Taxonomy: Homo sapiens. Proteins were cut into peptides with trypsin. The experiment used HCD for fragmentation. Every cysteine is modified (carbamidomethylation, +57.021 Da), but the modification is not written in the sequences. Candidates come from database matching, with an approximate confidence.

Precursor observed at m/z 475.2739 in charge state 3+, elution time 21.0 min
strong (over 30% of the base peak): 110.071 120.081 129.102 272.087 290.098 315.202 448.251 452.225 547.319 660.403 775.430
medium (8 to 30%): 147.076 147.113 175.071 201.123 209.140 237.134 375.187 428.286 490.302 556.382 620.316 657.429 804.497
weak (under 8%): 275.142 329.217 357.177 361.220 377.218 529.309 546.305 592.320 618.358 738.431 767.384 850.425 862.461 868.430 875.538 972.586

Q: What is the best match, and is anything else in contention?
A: HVTNPAFTKLPAK, very high

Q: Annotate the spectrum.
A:
ion	m/z
immonium H	110.071
immonium F	120.081
y1-18	129.102
y1	147.113
y2-17	201.123
a2	209.140
b2	237.134
b5^2	275.142
y3	315.202
y6^2	329.217
b7-18^2	375.187
int(FTK)	377.218
y4	428.286
b4	452.225
int(FTKL)	490.302
b10-18^2	546.305
y5	556.382
a6	592.320
b6	620.316
y6	657.429
b7	767.384
y7	804.497
b8-18	850.425
b8	868.430
y8	875.538
y9	972.586

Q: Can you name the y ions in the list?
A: y1, y3, y4, y5, y6, y7, y8 and y9.

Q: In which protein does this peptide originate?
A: SWI/SNF complex subunit SMARCC1 (SMARCC1, Q92922), residues 95 to 107.

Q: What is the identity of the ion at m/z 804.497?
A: The peak at m/z 804.497 belongs to y7, i.e. the last 7 residues (FTKLPAK), charge 1+.

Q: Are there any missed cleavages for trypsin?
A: The chain stayed uncut after K9, which makes 1.